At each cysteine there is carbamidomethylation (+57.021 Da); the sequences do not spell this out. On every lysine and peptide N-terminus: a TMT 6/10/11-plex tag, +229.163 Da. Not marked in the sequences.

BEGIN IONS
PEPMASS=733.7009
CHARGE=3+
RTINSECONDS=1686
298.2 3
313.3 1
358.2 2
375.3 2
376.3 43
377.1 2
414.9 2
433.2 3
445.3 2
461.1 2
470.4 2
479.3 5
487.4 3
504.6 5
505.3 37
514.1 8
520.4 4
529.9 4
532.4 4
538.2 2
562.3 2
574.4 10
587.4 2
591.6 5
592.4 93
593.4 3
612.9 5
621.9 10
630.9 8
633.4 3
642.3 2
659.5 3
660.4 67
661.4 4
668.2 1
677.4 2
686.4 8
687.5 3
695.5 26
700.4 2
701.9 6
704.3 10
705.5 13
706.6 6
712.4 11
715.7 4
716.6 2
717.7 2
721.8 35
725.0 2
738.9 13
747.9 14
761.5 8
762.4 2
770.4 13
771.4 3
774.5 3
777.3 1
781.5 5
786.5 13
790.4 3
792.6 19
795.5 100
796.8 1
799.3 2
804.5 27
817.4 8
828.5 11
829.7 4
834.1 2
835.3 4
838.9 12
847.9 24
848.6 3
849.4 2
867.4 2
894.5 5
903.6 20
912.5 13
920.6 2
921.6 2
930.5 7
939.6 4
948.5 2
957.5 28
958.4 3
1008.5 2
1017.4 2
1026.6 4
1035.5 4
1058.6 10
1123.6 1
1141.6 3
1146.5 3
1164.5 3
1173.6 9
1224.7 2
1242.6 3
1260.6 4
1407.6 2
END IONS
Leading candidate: QSSQPAETDSM(ox)SLSEK - 0.99
Mods: oxidation on M11
Calculated monoisotopic mass: 2198.0778 Da
Mass error: +1.4 ppm
Explained intensity: 78%
Taxon: Homo sapiens
Neutral mass: 2198.081 Da
Residues the ladder does not order: none
Peak assignments:
b1: 358.2
y1: 376.3
y2-H2O: 487.4
y2: 505.3
b8 2+: 529.9
b3: 532.4
y3-H2O: 574.4
y3: 592.4
y3 isotope: 593.4
y9 2+ or b10-H2O 2+: 621.9
b10 2+: 630.9
b4: 660.4
b4 isotope: 661.4
y10 2+: 686.4
b11-H2O 2+: 695.5
b11 2+: 704.3
y4: 705.5
y4 isotope: 706.6
y11 2+: 721.8
b12-H2O 2+: 738.9
b12 2+: 747.9
y12 2+: 770.4
y5-H2O: 774.5
y5: 792.6
b13-H2O 2+: 795.5
b13 2+: 804.5
b6: 828.5
b14-H2O 2+: 838.9
b14 2+: 847.9
b15-H2O 2+: 903.6
b15 2+ or y15-H2O 2+: 912.5
b7: 957.5
b7 isotope: 958.4
y7-H2O: 1008.5
y7: 1026.6
b8: 1058.6
y8: 1141.6
b9: 1173.6
b10: 1260.6
b11: 1407.6

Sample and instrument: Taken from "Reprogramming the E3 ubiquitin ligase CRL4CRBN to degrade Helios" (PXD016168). The sample is from Homo sapiens. The sample: run type: fraction series; strain: Jurkat; material: cells; health: T-cell acute lymphoblastic leukemia cell line; time: 4 hours; tmt channels: vehicle (DMSO) x3, ALV1 1 µM, ALV2 1 µM; fraction: 8. The protease used was trypsin. MS/MS on Orbitrap Fusion Lumos, fragmentation by CID. Fragment m/z values are accurate only to about 0.5.